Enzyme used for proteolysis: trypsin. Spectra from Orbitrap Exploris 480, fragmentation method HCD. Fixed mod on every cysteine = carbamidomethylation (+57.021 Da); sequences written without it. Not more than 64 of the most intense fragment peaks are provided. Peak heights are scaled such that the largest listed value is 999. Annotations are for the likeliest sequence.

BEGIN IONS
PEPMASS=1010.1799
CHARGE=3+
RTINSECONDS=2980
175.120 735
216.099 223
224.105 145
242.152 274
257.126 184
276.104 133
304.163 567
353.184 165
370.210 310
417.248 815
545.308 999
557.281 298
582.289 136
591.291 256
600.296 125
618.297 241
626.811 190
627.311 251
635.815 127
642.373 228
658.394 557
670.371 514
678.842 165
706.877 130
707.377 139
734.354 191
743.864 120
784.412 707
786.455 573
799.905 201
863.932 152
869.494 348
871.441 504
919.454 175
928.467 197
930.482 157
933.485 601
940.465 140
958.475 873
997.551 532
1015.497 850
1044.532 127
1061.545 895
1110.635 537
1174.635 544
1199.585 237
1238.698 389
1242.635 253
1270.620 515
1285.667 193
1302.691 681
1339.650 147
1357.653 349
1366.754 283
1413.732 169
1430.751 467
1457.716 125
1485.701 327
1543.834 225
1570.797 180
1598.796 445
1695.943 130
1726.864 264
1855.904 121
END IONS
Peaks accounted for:
m/z 175.120: y1
m/z 304.163: y2
m/z 417.248: y3
m/z 545.308: y4
m/z 658.394: y5
m/z 786.455: y6
m/z 933.485: y7
m/z 1061.545: y8
m/z 1174.635: y9
m/z 1302.691: y10
m/z 1430.751: y11
m/z 1543.834: y12
m/z 557.281: b6
m/z 670.371: b7
m/z 784.412: b8
m/z 871.441: b9
m/z 958.475: b10
m/z 1015.497: b11
m/z 1199.585: b13
m/z 600.296: b13^2+
m/z 1270.620: b14
m/z 635.815: b14^2+
m/z 1357.653: b15
m/z 1485.701: b16
m/z 1598.796: b17
m/z 799.905: b17^2+
m/z 1726.864: b18
m/z 863.932: b18^2+
m/z 1242.635: b24^2+
m/z 869.494: y7-CH4SO
m/z 997.551: y8-CH4SO
m/z 1110.635: y9-CH4SO
m/z 1238.698: y10-CH4SO
m/z 1285.667: y10-NH3
m/z 1366.754: y11-CH4SO
m/z 1413.732: y11-NH3
m/z 706.877: y11-H2O^2+
m/z 940.465: b10-H2O
m/z 591.291: b13-H2O^2+
m/z 626.811: b14-H2O^2+
m/z 1339.650: b15-H2O
m/z 734.354: b16-H2O^2+
m/z 919.454: b19-NH3^2+
m/z 642.373: a7
m/z 930.482: a10
m/z 1457.716: a16
m/z 1570.797: a17
m/z 216.099: int SQ
m/z 242.152: int QL
m/z 257.126: int QQ
m/z 276.104: int QM[Oxidation]
m/z 370.210: int QLQ
m/z 627.311: b14-H2O^2+ isotope
m/z 707.377: y11-H2O^2+ isotope
Interpretation: RSAGGQLNSSGPSASQLQQLQM[Oxidation]QLQLER
Match confidence: high, 99%
PTMs: oxidation on M22
Calculated mass: 3027.5156 Da
Precursor error: +0.8 ppm
Bonds covered: 21 of 27
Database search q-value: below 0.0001